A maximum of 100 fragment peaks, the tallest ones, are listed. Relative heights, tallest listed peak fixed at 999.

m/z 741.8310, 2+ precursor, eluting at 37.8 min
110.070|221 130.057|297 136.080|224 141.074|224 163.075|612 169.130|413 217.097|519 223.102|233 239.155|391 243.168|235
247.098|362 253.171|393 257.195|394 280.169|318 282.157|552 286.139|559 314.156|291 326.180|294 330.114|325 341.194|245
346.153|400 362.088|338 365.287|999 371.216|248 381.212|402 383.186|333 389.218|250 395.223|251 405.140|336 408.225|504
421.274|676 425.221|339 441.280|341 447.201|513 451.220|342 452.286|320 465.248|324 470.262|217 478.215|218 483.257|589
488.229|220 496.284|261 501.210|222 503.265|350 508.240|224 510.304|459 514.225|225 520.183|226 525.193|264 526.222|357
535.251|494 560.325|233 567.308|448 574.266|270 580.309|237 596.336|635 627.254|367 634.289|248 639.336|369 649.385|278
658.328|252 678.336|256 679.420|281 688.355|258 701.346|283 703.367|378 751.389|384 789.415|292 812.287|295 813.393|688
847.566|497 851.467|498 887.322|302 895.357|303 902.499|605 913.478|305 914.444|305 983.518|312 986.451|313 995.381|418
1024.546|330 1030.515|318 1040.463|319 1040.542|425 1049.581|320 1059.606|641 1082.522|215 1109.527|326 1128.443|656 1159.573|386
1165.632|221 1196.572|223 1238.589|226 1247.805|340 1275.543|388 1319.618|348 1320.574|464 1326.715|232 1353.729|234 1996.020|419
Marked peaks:
* 1128.443 = y11
* 596.336 = b7
* 163.075 = y2
* 483.257 = b6
* 408.225 = b5-H2O
* 1320.574 = b13
* 526.222 = y5
* 465.248 = b6-H2O
* 1040.463 = b11-H2O
* 887.322 = y8
Best candidate: GSPLAGLDMDTFDSG, 90%
Modified residues: none
Elemental formula: C62H95N15O25S
Error: +8.8 ppm
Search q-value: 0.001
Taxon: Homo sapiens
Neutral mass: 1481.647 Da
Stretches of unproven order: G1-L4, A5-G6, D8-D10, T11-D13, S14-G15

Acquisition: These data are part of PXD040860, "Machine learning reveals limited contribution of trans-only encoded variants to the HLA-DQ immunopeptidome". Taxon: Homo sapiens. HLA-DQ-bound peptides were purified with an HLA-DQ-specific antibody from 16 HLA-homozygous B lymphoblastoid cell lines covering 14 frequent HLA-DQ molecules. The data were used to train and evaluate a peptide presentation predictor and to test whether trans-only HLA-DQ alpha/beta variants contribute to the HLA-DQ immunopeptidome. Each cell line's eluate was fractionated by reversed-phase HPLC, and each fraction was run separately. The sample: run type: fraction series; strain: IHW09043; material: HLA-homozygous B lymphoblastoid cells; medium: RPMI with 15% fetal bovine serum and sodium pyruvate; extract: HLA-DQ-bound peptides (SPVL3 antibody affinity eluate); fraction: RP-HPLC fraction 24. Data were acquired on peptides that had not been treated with a protease. Mass spectrometer used: TripleTOF 5600.